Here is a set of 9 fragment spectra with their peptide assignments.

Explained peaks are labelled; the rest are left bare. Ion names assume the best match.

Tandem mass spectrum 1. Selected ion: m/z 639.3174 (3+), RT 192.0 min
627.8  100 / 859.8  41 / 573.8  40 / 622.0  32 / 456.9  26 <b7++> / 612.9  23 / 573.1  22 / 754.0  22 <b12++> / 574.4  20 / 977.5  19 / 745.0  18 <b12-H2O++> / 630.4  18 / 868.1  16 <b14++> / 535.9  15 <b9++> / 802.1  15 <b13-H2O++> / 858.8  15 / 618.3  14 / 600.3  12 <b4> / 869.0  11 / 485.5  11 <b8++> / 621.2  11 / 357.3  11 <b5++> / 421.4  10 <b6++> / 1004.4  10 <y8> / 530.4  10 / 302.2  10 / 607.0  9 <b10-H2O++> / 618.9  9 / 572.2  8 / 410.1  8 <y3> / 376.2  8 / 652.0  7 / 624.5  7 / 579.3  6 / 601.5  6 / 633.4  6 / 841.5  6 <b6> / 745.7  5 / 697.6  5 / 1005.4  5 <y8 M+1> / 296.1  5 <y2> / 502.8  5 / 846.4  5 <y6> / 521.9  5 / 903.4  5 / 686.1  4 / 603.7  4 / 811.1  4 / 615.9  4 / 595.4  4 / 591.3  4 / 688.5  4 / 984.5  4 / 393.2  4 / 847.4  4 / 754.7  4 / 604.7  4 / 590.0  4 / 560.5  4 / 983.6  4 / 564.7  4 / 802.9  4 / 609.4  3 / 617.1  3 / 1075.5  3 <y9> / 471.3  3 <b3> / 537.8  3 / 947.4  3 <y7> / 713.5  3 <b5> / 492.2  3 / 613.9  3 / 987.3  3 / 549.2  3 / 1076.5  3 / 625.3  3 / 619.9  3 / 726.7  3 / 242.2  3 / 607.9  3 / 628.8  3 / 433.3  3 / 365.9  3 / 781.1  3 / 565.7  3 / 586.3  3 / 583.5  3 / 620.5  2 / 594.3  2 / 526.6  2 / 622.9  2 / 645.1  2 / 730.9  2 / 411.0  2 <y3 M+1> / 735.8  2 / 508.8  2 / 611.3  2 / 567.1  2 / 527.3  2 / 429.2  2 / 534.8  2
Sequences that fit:
  (+229.16)-VAAELQAGTC(+57.02)YINNY: 0.90
Formula: C81[13C]4H131N20[15N]O27S; Taxon: Rattus norvegicus; Stretches of unproven order: V1-A3, C10-I12

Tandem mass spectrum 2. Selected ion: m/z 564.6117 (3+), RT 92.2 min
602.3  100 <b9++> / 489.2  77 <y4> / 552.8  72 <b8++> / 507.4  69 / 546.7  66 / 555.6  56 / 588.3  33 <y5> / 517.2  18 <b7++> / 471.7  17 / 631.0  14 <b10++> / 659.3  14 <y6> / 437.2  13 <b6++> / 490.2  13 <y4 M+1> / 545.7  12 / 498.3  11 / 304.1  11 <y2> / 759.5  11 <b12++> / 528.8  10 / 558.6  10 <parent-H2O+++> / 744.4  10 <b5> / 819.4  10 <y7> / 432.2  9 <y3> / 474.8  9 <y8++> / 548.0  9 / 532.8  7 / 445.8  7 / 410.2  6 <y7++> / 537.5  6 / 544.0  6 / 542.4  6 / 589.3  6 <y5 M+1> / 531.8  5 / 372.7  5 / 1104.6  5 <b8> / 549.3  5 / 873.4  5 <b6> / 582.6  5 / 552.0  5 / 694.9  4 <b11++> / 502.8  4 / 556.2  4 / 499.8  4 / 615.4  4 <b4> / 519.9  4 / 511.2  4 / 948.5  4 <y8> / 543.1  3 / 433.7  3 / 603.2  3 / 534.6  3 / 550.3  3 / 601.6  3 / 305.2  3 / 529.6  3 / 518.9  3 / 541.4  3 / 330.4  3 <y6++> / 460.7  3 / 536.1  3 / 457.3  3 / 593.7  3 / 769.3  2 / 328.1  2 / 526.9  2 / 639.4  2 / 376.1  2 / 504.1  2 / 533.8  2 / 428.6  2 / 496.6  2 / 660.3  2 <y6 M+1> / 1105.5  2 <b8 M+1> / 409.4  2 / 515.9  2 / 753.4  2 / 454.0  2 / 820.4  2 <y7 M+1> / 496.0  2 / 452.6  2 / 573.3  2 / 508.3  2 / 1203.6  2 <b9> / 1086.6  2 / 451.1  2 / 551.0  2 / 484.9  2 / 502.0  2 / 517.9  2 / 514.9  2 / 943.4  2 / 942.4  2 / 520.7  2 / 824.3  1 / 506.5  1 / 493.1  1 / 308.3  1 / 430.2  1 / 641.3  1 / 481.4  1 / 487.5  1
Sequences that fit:
  (+229.16)-TVNAEEC(+57.02)AVGQER: 0.99
Formula: C65[13C]4H115N20[15N]O26S; Taxon: Rattus norvegicus; Stretches of unproven order: T1-A4

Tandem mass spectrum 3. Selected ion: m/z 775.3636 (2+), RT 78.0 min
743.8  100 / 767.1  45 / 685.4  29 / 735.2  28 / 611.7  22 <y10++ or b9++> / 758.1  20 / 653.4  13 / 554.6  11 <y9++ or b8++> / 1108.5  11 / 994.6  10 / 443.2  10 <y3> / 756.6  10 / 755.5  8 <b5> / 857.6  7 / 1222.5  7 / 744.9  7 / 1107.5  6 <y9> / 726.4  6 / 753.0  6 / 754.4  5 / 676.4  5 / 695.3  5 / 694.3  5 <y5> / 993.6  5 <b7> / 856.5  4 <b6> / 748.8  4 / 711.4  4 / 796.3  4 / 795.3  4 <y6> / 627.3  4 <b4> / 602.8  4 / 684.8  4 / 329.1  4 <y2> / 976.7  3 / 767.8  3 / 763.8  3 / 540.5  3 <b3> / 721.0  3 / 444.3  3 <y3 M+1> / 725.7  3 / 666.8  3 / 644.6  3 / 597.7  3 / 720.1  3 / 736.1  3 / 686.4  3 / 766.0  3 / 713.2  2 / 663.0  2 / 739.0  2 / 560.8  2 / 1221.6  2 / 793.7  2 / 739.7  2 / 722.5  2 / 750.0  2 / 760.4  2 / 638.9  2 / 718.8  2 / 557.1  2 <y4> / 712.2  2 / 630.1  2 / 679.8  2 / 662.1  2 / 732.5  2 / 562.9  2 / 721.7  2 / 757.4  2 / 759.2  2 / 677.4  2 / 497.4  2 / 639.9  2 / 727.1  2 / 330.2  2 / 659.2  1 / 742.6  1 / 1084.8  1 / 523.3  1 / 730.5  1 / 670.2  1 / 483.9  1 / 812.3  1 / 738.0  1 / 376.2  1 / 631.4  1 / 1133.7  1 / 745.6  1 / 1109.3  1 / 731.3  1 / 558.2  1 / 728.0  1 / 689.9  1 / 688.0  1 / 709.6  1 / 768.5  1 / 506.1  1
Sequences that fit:
  (+229.16)-VNPSQTHNNM(+15.99)Y: 0.99
Formula: C62[13C]4H101N18[15N]O22S; Taxon: Rattus norvegicus; Stretches of unproven order: V1-N2, M10-Y11

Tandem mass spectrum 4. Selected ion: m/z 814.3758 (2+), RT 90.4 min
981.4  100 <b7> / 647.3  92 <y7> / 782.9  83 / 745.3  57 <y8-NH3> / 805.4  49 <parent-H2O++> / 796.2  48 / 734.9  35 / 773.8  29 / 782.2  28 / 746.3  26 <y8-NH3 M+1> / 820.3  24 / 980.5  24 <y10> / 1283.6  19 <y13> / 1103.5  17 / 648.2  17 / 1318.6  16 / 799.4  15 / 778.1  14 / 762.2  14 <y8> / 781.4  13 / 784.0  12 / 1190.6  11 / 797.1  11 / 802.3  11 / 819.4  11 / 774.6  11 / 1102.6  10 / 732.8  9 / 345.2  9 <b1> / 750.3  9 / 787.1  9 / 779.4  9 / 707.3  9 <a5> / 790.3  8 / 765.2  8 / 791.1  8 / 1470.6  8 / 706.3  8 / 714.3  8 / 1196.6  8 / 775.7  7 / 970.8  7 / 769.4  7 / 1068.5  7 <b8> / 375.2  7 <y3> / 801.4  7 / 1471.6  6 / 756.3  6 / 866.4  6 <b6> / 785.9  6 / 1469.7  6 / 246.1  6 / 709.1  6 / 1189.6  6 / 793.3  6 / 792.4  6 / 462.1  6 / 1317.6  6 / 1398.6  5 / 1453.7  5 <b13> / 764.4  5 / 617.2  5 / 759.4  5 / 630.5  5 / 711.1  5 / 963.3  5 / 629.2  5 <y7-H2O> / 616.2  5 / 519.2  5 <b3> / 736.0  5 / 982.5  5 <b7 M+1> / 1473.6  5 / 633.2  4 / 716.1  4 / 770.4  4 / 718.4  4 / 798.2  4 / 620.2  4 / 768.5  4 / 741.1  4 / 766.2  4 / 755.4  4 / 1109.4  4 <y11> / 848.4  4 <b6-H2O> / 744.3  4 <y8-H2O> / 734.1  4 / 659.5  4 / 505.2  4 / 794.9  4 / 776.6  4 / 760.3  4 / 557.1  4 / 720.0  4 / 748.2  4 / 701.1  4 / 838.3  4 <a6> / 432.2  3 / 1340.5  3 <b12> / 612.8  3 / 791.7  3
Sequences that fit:
  (+229.16)-DSSESMDSGAGSIR: 0.99
Formula: C60[13C]4H107N18[15N]O28S; Stretches of unproven order: S5-M6, G9-G11

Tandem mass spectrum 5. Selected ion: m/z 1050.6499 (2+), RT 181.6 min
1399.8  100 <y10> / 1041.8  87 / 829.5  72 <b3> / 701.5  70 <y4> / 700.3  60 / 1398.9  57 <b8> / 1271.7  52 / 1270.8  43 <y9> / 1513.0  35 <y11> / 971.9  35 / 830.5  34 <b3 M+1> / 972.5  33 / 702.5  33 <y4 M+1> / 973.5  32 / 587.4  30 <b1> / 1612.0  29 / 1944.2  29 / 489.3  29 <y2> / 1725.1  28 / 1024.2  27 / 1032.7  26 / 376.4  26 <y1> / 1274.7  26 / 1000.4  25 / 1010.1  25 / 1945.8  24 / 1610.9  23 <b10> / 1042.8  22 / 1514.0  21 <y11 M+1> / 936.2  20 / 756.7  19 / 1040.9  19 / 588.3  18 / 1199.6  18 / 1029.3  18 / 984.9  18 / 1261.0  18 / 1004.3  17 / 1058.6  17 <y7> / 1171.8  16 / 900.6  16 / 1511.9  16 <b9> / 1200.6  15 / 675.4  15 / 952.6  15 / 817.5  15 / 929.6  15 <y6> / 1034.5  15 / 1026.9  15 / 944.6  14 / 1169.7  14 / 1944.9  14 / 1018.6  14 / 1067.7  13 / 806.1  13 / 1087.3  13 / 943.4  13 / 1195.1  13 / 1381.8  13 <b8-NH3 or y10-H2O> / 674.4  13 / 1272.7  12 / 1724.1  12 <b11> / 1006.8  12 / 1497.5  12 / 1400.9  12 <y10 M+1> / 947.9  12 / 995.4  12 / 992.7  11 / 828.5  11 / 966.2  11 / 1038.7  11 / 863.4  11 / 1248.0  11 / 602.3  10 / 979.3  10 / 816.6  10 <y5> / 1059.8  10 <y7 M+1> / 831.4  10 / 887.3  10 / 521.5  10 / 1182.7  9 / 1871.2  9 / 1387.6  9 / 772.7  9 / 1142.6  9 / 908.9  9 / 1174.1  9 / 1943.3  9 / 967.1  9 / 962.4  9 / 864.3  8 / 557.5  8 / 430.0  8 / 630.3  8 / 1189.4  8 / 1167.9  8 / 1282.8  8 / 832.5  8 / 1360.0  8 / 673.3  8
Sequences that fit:
  (+229.16)-K(+229.16)LEPDELDLVLK(+229.16) isolated at M+1: 0.99
Formula: C88[13C]12H170N17[15N]3O27; Stretches of unproven order: P4-D5

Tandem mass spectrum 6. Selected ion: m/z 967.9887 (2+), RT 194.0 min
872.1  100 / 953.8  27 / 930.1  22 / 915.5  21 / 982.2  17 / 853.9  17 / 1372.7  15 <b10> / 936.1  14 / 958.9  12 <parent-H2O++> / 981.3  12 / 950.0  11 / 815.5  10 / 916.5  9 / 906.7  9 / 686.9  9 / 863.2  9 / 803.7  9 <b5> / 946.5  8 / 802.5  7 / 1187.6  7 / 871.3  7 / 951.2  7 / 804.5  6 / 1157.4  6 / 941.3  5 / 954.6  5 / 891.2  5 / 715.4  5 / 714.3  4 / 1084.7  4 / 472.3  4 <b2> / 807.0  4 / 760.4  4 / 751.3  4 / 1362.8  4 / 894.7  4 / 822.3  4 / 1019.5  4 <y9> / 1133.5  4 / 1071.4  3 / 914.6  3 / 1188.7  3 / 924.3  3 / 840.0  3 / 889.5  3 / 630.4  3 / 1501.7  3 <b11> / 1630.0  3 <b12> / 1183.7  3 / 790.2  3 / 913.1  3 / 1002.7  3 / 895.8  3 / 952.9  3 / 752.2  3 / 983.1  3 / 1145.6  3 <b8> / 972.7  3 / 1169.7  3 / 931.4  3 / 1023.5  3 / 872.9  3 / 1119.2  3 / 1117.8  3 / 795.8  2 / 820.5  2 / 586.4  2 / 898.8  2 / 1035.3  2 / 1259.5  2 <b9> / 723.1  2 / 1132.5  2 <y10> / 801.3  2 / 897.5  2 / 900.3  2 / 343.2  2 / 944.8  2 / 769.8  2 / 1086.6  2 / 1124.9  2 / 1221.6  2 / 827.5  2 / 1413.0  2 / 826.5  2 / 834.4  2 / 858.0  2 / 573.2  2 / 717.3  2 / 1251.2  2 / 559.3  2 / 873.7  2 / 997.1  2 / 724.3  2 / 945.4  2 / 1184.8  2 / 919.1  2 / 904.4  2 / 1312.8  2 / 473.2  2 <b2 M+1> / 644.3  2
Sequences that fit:
  (+229.16)-ELTTEIDNNIEQISS: 0.90
Formula: C78[13C]4H136N19[15N]O33; Taxon: Homo sapiens; Stretches of unproven order: E1-L2, T3-E5, D7-N8, I13-S15

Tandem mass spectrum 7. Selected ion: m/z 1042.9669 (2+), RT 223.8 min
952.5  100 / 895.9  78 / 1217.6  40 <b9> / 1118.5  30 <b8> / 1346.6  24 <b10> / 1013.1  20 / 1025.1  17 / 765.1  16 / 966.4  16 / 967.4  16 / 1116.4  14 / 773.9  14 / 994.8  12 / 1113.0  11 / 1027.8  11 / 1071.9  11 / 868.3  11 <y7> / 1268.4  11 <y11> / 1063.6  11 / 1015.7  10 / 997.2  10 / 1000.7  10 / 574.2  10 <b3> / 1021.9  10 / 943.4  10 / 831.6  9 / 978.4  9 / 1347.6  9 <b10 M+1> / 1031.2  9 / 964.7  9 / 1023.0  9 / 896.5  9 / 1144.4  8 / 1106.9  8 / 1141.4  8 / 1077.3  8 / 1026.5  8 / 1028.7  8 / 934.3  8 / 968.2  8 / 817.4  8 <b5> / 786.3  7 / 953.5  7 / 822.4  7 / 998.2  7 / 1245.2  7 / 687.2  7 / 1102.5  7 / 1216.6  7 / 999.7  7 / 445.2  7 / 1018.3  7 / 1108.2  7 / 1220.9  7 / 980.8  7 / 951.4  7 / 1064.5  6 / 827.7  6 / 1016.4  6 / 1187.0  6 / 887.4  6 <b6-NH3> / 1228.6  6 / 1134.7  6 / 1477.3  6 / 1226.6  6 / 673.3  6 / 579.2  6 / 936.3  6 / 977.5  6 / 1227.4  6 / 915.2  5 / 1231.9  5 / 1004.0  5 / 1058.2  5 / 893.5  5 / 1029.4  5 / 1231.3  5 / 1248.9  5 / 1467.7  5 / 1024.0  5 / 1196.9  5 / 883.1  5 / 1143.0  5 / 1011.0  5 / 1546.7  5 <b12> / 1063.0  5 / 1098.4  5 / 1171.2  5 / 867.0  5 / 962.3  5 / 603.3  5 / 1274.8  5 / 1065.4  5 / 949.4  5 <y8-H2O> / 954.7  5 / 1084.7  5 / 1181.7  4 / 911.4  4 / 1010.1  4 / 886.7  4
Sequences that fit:
  (+229.16)-DDNNESDVVESLDEIY: 0.85
Formula: C84[13C]4H134N19[15N]O38; Taxon: Rattus norvegicus; Stretches of unproven order: D1-N3, N4-E5, S6-V8, S11-L12, D13-Y16

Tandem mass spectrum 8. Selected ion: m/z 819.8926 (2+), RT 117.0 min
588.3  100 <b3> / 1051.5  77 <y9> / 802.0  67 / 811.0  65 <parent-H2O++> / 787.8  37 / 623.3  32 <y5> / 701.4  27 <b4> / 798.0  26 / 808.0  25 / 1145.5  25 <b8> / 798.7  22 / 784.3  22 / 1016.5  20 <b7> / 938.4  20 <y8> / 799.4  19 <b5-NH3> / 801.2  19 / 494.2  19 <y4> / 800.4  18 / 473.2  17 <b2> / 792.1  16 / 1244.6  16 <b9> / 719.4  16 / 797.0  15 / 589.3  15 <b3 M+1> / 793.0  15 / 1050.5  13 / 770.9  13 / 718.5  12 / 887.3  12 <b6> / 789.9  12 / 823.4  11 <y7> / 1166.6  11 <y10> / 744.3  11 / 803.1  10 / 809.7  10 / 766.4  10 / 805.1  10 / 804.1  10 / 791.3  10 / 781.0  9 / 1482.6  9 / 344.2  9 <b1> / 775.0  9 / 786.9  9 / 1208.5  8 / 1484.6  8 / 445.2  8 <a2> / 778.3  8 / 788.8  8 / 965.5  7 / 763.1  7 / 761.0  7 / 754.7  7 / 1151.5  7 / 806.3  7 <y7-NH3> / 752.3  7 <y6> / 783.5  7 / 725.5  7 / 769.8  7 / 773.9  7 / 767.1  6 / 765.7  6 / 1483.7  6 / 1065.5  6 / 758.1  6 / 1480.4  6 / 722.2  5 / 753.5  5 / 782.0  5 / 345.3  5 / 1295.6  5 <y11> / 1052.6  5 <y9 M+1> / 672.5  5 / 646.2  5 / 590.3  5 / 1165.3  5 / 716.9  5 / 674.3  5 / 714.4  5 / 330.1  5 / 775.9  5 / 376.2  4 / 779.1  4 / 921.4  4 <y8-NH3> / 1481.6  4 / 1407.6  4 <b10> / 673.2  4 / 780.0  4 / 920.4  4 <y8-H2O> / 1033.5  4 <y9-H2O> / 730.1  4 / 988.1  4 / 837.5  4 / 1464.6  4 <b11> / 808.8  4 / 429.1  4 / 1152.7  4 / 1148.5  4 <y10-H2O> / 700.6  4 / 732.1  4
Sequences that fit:
  (+229.16)-NEDLN(+0.98)AEEVYGR: 0.99
Formula: C66[13C]4H108N17[15N]O27; Taxon: Rattus norvegicus; Stretches of unproven order: none

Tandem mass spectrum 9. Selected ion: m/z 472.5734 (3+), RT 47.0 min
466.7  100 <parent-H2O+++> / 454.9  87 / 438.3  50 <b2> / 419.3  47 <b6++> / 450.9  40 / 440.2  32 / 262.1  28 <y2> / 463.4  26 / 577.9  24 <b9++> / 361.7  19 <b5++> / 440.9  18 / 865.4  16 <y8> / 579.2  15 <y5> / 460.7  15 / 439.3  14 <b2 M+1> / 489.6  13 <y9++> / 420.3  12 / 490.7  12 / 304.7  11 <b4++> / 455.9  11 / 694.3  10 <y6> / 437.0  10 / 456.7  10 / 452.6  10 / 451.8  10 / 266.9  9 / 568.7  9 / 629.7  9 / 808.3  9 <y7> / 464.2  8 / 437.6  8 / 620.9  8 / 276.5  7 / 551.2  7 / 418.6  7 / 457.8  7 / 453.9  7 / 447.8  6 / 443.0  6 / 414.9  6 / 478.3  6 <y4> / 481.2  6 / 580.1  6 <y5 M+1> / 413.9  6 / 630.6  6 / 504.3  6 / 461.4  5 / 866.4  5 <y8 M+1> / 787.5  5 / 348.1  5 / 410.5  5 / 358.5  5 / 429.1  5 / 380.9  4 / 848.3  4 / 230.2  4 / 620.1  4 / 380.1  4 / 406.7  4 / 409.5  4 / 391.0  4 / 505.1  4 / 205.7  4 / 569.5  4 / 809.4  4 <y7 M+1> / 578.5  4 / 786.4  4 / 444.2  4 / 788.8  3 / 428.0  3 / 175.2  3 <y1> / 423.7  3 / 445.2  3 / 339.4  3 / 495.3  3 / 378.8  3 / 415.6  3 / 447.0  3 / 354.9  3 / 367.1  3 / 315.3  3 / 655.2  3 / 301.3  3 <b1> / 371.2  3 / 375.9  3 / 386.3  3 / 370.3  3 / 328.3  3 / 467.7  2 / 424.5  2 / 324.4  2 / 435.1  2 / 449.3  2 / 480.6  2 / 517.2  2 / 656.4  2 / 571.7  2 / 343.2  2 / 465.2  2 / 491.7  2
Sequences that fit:
  (+229.16)-AHIGNDTSESR: 0.99
Formula: C54[13C]4H95N18[15N]O22; Taxon: Rattus norvegicus; Stretches of unproven order: S8-E9

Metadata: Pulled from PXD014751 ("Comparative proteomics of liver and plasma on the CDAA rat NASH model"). Sampled organism(s): Rattus norvegicus. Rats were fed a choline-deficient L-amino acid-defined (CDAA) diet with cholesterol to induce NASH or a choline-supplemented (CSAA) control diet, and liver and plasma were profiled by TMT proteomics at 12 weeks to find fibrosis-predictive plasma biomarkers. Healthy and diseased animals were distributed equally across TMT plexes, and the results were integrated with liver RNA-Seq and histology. The protease here was trypsin. MS instrument: Orbitrap Fusion Lumos | fragmentation: CID. Fragment masses are of low resolution, good to about 0.5 m/z.